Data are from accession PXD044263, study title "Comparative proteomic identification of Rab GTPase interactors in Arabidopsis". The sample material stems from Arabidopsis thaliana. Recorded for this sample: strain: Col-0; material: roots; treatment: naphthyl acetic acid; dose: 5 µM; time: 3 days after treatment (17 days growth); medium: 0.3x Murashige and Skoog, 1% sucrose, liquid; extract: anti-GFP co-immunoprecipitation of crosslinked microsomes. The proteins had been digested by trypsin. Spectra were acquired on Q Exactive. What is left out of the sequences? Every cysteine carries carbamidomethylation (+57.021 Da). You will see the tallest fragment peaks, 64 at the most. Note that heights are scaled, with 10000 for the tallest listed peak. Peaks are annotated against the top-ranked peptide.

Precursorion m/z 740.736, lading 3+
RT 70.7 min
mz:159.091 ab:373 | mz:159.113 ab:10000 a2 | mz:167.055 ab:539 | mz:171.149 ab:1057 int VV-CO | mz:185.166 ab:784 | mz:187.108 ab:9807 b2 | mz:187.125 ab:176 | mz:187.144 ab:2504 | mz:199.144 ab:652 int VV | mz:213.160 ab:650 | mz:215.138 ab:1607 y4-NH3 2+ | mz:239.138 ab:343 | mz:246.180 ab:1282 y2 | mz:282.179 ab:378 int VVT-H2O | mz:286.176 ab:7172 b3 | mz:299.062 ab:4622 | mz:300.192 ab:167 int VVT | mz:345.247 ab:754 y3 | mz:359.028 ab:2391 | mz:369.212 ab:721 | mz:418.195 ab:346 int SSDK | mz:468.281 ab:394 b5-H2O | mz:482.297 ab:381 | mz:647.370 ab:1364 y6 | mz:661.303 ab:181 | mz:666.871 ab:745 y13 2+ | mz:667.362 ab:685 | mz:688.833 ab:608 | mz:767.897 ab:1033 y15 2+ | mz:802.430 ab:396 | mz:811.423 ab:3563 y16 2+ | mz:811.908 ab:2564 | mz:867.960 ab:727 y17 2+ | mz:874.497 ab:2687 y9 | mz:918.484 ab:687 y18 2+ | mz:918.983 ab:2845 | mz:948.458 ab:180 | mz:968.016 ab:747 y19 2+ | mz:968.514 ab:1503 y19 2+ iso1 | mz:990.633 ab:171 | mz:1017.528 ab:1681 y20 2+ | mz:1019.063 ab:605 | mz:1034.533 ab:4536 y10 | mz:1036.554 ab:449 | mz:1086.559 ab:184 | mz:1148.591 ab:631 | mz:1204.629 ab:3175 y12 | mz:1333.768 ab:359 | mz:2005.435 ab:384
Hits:
- SVVVTLSSDKGLCGGINSTVVK (0.99)
Mods: only the fixed ones
Elemental formula: C94H166N26O33S
Theoretical neutral mass: 2219.1831 Da
Precursor neutral mass: 2219.186 Da